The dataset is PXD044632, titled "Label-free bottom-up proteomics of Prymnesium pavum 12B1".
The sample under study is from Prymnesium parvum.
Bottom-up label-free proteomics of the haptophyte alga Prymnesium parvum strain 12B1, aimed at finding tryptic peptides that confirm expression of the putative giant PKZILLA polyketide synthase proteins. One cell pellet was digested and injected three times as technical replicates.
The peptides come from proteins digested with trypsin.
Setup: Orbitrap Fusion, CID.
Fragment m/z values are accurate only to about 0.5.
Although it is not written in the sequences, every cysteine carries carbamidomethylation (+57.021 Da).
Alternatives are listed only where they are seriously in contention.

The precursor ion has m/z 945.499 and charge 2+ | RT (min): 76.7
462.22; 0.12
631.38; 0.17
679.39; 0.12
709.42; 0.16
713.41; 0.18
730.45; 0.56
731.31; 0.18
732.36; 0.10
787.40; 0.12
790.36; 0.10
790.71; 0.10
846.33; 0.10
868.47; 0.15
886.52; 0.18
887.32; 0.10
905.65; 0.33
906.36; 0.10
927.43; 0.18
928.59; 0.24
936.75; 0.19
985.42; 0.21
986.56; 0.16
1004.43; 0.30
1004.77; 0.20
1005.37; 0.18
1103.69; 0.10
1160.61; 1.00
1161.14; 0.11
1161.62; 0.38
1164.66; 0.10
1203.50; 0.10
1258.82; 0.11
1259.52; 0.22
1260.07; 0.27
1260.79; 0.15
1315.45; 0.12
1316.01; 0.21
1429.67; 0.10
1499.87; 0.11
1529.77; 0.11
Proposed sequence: GAM[+15.9949]VQQVGVVDTAGVTLTK
ID confidence: 90%
Chemical formula: C80H140N22O28S; Theoretical neutral mass: 1888.9928 Da; Cleavages seen: 8 of 18; Protein match: NAD(P)-binding domain-containing protein (AB1Y20_020616, A0AB34JXU5); Position in protein: 114-132; Observed mass: 1888.983 Da
Peak identities:
m/z 462.22: y4
m/z 631.38: b6
m/z 713.41: b7-NH3
m/z 730.45: b7
m/z 731.31: b7 13C
m/z 787.40: b8
m/z 790.71: y8
m/z 868.47: b9-H2O
m/z 886.52: b9
m/z 887.32: b9 13C
m/z 905.65: y9
m/z 936.75: p-H2O 2+
m/z 985.42: b10
m/z 986.56: b10 13C
m/z 1004.43: y10
m/z 1103.69: y11
m/z 1160.61: y12
m/z 1259.52: y13
m/z 1529.77: b16